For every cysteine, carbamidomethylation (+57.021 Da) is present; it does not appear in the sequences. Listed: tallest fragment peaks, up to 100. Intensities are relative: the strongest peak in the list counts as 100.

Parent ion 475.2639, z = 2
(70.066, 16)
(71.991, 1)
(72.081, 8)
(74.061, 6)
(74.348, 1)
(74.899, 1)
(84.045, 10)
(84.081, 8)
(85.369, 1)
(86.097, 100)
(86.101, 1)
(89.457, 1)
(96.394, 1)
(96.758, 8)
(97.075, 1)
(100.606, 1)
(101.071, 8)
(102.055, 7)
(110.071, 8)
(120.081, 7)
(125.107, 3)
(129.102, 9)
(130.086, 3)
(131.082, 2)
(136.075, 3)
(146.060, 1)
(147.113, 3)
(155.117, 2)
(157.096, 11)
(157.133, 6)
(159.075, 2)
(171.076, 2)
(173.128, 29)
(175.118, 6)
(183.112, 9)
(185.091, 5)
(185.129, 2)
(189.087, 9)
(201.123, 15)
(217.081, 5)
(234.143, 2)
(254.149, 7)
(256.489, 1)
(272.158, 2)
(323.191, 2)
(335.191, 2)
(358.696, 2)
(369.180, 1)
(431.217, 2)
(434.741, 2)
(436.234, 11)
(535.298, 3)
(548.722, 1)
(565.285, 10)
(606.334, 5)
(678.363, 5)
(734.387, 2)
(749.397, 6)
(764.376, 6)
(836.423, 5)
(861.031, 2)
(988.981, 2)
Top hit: LSAIETTSK, probability 0.99
Monoisotopic mass: 948.5128 Da | Precursor mass error: +0.5 ppm | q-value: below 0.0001 | Observed mass: 948.513 Da | Order not fixed by the main ion series: none
Annotated peaks: 86.097: L/I immonium | 173.128: a2 | 201.123: b2 | 436.234: y4 | 565.285: y5 | 84.045: E-H2O immonium | 183.112: b2-H2O | 189.087: TS internal | 129.102: y1-H2O | 84.081: K-NH3 immonium | 102.055: E immonium | 254.149: b3-H2O | 749.397: y7 | 157.133: AI-CO internal | 74.061: T immonium | 678.363: y6 | 836.423: y8 | 147.113: y1 | 130.086: y1-NH3 | 159.075: SA internal | 185.129: AI internal | 234.143: y2 | 171.076: TS-H2O internal | 272.158: b3 | 335.191: y3 | 131.082: SA-CO internal

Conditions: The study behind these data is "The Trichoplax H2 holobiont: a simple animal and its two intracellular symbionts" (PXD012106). The sample was obtained from Trichoplax sp. H2. Sample details: material: whole animals. Proteolysis was carried out with trypsin. Measured on Q Exactive (HCD).